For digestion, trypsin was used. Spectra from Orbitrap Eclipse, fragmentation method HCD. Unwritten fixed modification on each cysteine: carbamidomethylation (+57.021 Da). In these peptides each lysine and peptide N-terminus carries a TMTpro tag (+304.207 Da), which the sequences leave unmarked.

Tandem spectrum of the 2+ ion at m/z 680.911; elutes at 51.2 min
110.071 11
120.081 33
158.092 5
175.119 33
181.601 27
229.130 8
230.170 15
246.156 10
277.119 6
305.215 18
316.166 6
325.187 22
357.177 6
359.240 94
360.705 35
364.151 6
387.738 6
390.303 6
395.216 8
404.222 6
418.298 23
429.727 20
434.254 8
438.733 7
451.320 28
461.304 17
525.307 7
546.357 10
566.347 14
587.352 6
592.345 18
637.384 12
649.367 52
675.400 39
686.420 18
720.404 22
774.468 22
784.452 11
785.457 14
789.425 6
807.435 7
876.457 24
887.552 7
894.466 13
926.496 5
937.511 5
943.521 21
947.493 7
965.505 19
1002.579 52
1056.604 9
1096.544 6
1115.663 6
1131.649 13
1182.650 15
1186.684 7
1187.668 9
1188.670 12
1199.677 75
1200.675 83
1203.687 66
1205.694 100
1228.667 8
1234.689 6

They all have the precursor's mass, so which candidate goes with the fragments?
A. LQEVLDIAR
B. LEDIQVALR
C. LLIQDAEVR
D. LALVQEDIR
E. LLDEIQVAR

Answer: A
The b and y ions that match come to 13 for A, 6 for B, 5 for C, 4 for D and 6 for E.

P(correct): 0.99
Fragment matches: 175.119 (y1) | 246.156 (y2) | 359.240 (y3) | 587.352 (y5) | 686.420 (y6) | 943.521 (y8) | 418.298 (b1) | 546.357 (b2) | 675.400 (b3) | 774.468 (b4) | 887.552 (b5) | 1002.579 (b6) | 1115.663 (b7) | 158.092 (y1-NH3) | 229.130 (y2-NH3) | 926.496 (y8-NH3) | 390.303 (a1) | 357.177 (internal QEV) | 305.215 (cleaved tag)